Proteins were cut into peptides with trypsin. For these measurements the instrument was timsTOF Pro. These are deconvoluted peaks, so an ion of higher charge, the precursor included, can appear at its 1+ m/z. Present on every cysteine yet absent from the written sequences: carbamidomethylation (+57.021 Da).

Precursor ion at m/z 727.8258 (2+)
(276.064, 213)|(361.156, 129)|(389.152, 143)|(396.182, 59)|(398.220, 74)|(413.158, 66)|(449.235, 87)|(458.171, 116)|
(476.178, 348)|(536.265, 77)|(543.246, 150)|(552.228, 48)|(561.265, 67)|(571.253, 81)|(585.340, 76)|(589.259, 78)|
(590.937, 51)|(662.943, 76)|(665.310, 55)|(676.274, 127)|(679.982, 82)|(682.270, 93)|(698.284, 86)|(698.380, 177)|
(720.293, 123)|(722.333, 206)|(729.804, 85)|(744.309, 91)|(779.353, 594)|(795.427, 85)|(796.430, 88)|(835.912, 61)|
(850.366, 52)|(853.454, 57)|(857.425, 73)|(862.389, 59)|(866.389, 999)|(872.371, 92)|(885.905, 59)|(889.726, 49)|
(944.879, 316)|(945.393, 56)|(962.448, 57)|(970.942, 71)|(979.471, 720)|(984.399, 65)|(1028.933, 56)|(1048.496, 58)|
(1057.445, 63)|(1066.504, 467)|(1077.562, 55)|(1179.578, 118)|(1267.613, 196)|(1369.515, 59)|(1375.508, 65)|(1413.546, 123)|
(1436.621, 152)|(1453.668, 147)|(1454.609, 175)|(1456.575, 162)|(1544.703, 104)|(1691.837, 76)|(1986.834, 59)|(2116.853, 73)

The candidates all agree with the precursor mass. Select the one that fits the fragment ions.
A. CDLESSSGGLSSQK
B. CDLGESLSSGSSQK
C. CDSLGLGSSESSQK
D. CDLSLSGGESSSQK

Candidate D, CDLSLSGGESSSQK. Count of matched b and y ions: 5 for A, 5 for B, 6 for C and 13 for D.

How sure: 0.99
Fragment matches: [(276.06, "b2"), (361.16, "a3"), (389.15, "b3"), (449.24, "y4"), (458.17, "b4-H2O"), (476.18, "b4"), (536.27, "y5"), (571.25, "b5-H2O"), (589.26, "b5"), (665.31, "y6"), (722.33, "y7"), (779.35, "y8"), (866.39, "y9"), (962.45, "y10-NH3"), (979.47, "y10"), (1048.50, "y11-H2O"), (1066.50, "y11"), (1179.58, "y12")]